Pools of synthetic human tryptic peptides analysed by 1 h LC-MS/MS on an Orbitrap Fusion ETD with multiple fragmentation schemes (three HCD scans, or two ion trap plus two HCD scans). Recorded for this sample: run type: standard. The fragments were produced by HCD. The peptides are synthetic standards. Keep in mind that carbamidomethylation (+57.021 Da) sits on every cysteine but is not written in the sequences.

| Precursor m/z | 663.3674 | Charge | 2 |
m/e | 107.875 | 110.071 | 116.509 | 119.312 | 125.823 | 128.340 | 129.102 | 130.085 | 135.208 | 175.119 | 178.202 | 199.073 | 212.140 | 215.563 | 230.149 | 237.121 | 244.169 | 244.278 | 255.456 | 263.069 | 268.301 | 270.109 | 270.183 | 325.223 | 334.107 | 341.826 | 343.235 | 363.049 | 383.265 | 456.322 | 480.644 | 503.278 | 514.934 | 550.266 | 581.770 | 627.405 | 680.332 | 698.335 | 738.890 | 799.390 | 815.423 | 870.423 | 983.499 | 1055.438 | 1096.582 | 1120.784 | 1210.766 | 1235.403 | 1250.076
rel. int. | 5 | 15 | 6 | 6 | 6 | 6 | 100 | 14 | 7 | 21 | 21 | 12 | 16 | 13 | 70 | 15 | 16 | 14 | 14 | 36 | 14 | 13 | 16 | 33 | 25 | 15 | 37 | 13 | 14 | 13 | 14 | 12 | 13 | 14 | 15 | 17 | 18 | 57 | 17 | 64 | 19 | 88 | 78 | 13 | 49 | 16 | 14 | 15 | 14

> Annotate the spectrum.
| m/z | ion |
|---|---|
| 870.42 | y9 |
| 983.50 | y10 |
| 230.15 | b2 |
| 799.39 | y8 |
| 698.34 | y7 |
| 1096.58 | y11 |
| 343.24 | b3 |
| 325.22 | b3-H2O |
| 175.12 | y1 |
| 680.33 | y7-H2O |
| 212.14 | b2-H2O |
| 110.07 | imm H |
| 456.32 | b4 |

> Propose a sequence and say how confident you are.
TKILATGGASHNR (0.99)

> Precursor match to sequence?
Error in ppm: -0.7 (calculated m/z 663.3678).

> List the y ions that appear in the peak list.
y1, y7, y8, y9, y10 and y11.

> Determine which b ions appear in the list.
b2, b3 and b4.